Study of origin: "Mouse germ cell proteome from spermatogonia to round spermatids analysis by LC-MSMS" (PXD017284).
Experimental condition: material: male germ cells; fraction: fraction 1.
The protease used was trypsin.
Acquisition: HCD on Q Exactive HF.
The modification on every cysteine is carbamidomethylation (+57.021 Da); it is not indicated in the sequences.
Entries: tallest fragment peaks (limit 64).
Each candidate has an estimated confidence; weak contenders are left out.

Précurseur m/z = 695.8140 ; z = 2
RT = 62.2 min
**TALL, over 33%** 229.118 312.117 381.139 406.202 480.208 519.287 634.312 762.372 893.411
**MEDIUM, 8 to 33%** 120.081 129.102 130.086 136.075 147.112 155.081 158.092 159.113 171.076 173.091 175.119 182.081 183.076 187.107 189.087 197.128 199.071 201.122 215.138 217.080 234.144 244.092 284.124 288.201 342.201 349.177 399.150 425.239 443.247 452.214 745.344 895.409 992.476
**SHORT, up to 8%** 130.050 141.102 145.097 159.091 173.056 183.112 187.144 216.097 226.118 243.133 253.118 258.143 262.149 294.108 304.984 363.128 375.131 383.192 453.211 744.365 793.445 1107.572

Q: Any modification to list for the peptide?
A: Yes. The peptide carries the following: cyclisation to pyroglutamate on the N-terminus.

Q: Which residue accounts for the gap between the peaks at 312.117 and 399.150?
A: Observed difference: 87.033. Matching residue: serine (S). Residue mass: 87.032.

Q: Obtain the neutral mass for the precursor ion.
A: From (m/z − 1.00728) × 2 we get 1389.613 Da.

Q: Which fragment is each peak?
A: 893.411 -> y8+, 381.139 -> b4-H2O+, 762.372 -> y7+, 229.118 -> internal-DL, 519.287 -> y5+, 634.312 -> y6+, 480.208 -> b5-H2O+, 406.202 -> y4+, 312.117 -> b3+, 199.071 -> internal-ES-H2O, 201.122 -> internal-DL-CO, 175.119 -> y1+, 399.150 -> b4+, 183.076 -> b2+, 155.081 -> a2+, 217.080 -> internal-ES, 992.476 -> y9+, 159.113 -> internal-SV-CO, 349.177 -> y3+, 745.344 -> y7-NH3+, 284.124 -> a3+, 244.092 -> internal-QD, 187.107 -> internal-SV, 189.087 -> internal-ES-CO, 158.092 -> y1-NH3+, 375.131 -> internal-MQD, 294.108 -> b3-H2O+, 258.143 -> internal-LGS, 216.097 -> internal-QD-CO, 262.149 -> y2+, 744.365 -> y7-H2O+

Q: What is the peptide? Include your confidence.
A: [Gln->pyro-Glu]-QAESVMQDLGSSR
Probability correct: 99%

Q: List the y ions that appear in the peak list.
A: y1, y2, y3, y4, y5, y6, y7, y8 and y9.